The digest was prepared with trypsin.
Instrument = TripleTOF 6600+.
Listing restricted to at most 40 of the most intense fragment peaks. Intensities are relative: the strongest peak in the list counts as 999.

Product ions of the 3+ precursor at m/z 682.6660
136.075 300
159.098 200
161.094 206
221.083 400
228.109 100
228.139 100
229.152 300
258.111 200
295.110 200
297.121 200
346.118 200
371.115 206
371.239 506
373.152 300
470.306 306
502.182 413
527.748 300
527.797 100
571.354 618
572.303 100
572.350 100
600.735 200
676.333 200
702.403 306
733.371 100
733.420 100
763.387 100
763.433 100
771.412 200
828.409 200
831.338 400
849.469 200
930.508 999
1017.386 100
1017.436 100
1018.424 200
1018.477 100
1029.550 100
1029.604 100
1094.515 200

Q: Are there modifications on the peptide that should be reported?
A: Modifications to report: none.

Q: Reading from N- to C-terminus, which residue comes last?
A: Arginine, i.e. R.

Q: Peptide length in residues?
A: A total of 18 residues.

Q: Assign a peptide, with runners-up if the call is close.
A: DAADEESLWVDLMTVPVR - 99%

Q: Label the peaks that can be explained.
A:
b3 258.11
y3 371.24
y4 470.31
b5 502.18
y5 571.35
y6 702.40
b8 831.34
y8 930.51
b9 1017.44

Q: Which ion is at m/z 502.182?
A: It is b5 at m/z 502.182: the first 5 residues (DAADE), charge 1+.

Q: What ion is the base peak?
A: m/z 930.508 is labelled y8, which refers to the last 8 residues (DLMTVPVR), charge 1+.

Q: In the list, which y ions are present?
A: y3, y4, y5, y6 and y8.